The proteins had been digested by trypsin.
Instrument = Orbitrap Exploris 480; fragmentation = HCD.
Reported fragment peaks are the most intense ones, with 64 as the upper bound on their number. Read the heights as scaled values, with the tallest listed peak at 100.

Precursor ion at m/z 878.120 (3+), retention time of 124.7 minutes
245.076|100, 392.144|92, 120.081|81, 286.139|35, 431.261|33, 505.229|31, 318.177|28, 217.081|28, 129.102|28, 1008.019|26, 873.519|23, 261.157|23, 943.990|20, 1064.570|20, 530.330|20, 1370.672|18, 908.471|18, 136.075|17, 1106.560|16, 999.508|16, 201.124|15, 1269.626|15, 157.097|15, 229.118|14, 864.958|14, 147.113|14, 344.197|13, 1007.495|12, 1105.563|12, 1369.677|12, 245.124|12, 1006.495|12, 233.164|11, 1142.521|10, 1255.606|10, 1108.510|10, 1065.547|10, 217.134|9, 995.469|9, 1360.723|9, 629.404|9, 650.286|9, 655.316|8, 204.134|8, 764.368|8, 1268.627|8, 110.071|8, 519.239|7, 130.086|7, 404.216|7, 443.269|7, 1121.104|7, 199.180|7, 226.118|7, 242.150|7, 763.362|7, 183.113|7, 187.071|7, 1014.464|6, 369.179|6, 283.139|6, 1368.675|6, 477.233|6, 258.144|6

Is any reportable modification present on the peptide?
No, there is none to report.

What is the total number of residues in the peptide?
23 residues long.

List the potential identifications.
DEFLIQASPRDPENFPFVVLGNK (confident, 99%)

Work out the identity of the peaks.
120.081 immonium F | 129.102 y1-18 | 130.086 y1-17 | 147.113 y1 | 217.081 a2 | 242.150 internal IQ | 245.076 b2 | 261.157 y2 | 318.177 y3 | 344.197 internal PFV | 392.144 b3 | 431.261 y4 | 477.233 a4 | 505.229 b4 | 530.330 y5 | 629.404 y6 | 864.958 y15(2+) | 873.519 y8 | 908.471 y16(2+) | 943.990 y17(2+) | 999.508 y18-17(2+) | 1008.019 y18(2+) | 1064.570 y19(2+) | 1121.104 y20(2+) | 1360.723 y12 | 1369.677 b12 | 1370.672 b12 isotope
Likely interfering peptide: VGEVTYVELLMDAEGK [z=2] - 157.097 b2 | 204.134 y2 | 286.139 b3 | 404.216 y4 | 519.239 y5 | 763.362 y7 | 1368.675 y12